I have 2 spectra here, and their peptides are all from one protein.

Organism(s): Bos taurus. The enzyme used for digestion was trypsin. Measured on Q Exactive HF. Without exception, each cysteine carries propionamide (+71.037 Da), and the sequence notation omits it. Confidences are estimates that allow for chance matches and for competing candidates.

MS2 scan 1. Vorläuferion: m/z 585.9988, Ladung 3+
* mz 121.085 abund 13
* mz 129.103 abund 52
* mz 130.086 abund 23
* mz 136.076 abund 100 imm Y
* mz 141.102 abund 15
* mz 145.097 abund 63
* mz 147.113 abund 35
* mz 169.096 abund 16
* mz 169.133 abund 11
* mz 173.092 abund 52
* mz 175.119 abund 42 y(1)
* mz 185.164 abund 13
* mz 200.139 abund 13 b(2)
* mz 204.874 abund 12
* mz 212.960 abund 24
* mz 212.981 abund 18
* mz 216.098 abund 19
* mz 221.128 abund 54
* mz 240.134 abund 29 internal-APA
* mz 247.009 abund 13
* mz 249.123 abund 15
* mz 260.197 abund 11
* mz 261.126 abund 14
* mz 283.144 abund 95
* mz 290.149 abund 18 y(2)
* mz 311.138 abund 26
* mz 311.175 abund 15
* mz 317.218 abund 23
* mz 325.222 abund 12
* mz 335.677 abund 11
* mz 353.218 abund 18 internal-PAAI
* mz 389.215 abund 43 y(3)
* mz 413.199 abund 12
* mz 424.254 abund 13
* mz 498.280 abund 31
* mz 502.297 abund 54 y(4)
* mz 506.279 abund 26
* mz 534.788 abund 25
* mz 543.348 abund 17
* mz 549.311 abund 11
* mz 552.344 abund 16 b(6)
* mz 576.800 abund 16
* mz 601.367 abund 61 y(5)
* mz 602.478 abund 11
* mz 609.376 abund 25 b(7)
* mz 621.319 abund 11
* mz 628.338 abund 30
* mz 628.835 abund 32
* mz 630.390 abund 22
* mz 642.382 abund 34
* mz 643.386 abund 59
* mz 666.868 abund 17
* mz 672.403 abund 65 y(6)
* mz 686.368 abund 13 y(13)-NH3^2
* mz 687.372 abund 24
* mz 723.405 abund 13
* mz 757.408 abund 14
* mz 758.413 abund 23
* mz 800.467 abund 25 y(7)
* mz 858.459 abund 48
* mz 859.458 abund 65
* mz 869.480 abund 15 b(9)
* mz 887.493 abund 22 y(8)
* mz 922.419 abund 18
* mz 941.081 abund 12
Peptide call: KAPAAIGPYSQAVLVDR (confidence 99%)

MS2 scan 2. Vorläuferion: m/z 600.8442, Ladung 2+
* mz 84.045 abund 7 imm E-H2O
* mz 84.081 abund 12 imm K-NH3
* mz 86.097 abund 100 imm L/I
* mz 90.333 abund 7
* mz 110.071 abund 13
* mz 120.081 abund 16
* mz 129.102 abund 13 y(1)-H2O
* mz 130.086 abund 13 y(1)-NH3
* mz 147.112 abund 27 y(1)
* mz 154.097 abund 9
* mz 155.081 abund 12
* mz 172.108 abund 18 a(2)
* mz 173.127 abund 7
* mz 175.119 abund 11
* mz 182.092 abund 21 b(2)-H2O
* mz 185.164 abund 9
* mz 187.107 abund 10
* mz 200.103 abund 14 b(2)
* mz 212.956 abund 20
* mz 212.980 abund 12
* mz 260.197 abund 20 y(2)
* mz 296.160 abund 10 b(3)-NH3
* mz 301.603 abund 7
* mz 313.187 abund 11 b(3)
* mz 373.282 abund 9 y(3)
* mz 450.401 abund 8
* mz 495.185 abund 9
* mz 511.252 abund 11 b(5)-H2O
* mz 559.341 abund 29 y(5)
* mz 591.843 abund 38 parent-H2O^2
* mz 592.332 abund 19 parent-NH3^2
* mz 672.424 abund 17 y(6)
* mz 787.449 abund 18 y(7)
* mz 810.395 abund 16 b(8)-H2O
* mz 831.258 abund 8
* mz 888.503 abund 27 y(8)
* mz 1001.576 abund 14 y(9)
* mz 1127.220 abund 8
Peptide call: QALTN(deam)IGEILK (confidence 99%)

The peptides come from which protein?
2-iminobutanoate/2-iminopropanoate deaminase (RIDA, Q3T114).

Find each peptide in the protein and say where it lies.
KAPAAIGPYSQAVLVDR (13-29), QALTNIGEILK (57-67).

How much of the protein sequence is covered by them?
The protein has 137 residues and they cover 28 of them (20%).